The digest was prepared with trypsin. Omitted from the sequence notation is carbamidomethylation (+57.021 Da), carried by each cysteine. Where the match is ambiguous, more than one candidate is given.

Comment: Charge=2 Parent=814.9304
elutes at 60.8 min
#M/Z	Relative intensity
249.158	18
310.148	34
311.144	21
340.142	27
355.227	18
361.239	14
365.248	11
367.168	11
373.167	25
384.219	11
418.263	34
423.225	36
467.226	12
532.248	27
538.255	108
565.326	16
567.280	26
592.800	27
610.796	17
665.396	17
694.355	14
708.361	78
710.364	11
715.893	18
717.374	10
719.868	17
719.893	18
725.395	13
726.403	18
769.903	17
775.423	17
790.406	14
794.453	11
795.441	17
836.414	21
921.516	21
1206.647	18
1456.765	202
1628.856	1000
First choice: TAHLDGLQEVFGLTK [confident, 99%]
Mods: none | Molecular formula: C73H117N19O23 | Calculated mass: 1627.8570 Da | Error: -6.6 ppm | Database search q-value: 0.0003 | Peptide ends: one end was not made by the enzyme | Order taken from the database: T1-A2, G6-L7, E9-V10, L13-K15
Peak identities: b3 = 310.148, y3 = 361.239, y4 = 418.263, b4 = 423.225, b5 = 538.255, y5 = 565.326, b7 = 708.361, y13-H2O(2+) = 719.893, y7-H2O = 775.423, b8 = 836.414, y8 = 921.516, y11 = 1206.647, y13 = 1456.765, precursor = 1628.856